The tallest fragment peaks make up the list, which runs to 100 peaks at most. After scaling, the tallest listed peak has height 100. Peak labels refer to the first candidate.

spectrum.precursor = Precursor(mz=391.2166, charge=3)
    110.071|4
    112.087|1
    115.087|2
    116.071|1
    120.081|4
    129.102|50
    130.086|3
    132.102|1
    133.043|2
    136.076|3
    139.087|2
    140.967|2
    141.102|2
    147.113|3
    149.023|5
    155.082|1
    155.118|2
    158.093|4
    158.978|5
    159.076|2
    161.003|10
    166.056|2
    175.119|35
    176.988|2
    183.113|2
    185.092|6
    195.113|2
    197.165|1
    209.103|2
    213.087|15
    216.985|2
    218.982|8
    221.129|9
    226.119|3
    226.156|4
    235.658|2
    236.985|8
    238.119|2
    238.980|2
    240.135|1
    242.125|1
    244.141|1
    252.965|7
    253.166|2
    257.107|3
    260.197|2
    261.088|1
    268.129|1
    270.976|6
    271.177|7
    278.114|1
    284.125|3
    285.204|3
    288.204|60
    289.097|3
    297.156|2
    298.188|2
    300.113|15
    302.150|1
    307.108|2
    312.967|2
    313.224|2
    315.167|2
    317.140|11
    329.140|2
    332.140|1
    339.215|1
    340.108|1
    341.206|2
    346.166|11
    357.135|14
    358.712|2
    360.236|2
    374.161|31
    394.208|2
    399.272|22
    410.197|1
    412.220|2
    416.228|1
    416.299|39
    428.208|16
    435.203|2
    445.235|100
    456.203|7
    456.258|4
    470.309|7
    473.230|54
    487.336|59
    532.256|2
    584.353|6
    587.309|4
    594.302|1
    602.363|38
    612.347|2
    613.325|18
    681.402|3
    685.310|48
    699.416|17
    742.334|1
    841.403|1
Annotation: y1 at 175.12; y2 at 288.20; y3 at 416.30; y4 at 487.34; y5 at 602.36; y6 at 699.42; b2 at 317.14; b2++ at 159.08; b3 at 374.16; b4 at 473.23; b6 at 685.31; y1-NH3 at 158.09; y2-NH3 at 271.18; y3-NH3 at 399.27; y4-NH3 at 470.31; y4-NH3++ at 235.66; y5-H2O at 584.35; y6-H2O at 681.40; y6-H2O++ at 341.21; b2-NH3 at 300.11; b3-NH3 at 357.14; b4-NH3 at 456.20; a1 at 133.04; a3 at 346.17; a4 at 445.24; internal-PD-CO at 185.09; internal-PD at 213.09; internal-PDA at 284.13; internal-AKI at 313.22; internal-DAK at 315.17; internal-PDAK at 412.22; Imm-R-NH3 at 112.09
Peptide candidates:
#1 C[+57.0215]RGVPDAKIR (near certain, 99%)
Modified residues: carbamidomethylation on C1 | Calculated monoisotopic mass: 1170.6292 Da | Precursor mass error: -1.0 ppm | Cleavages seen: 8 of 9 | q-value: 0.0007 | Stretches of unproven order: C1-R2

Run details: Taxon: Caenorhabditis elegans. The sample: strain: syp-4::ha(ie29); gfp::cosa-1(meIs8); genotype: HA-tagged SYP-4, GFP-tagged COSA-1; material: meiotic nuclei from germline; time: young adult (48 hours after L1); medium: peptone-enriched nematode growth medium with E. coli OP50; treatment: bait: anti-HA antibody (SYP-4::HA); extract: anti-HA immunoprecipitation, in-gel digestion. The digesting enzyme was chymotrypsin.